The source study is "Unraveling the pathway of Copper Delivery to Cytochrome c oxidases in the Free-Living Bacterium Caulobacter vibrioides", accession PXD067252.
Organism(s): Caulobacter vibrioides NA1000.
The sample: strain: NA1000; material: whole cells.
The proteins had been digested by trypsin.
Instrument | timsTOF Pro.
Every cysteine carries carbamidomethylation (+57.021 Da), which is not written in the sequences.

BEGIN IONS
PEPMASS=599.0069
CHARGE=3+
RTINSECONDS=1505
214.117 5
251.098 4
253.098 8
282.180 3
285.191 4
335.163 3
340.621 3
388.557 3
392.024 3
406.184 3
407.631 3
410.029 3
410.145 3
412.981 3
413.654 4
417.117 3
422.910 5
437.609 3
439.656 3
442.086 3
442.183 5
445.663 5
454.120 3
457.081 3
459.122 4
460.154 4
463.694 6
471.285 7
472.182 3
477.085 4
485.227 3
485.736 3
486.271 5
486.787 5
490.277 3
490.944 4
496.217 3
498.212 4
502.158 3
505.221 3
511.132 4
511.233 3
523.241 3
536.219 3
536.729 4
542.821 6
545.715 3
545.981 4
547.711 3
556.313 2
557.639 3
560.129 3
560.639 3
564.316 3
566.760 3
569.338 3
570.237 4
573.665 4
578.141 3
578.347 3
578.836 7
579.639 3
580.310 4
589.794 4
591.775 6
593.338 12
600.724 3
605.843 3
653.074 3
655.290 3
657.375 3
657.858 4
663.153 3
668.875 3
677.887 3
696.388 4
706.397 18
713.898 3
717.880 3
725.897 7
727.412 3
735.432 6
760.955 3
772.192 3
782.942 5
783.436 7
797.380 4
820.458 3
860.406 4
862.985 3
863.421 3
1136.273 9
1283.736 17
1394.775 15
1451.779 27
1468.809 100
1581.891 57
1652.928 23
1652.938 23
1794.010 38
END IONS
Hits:
1. AAALGGAQALGAGRGELRR (possible)
2. AAAIGGAQALGAGRGELRR (possible)
Observed mass: 1793.999 Da
Ions assigned under the best match:
m/z 214.117: b3
m/z 542.821: y10^2
m/z 569.338: y11-H2O^2
m/z 668.875: y13-H2O^2
m/z 677.887: y13^2
m/z 706.397: y14^2
m/z 725.897: y15-H2O^2
m/z 782.942: y16-NH3^2
m/z 1283.736: y12
m/z 1451.779: y15-NH3
m/z 1468.809: y15
m/z 1581.891: y16
m/z 1652.928: y17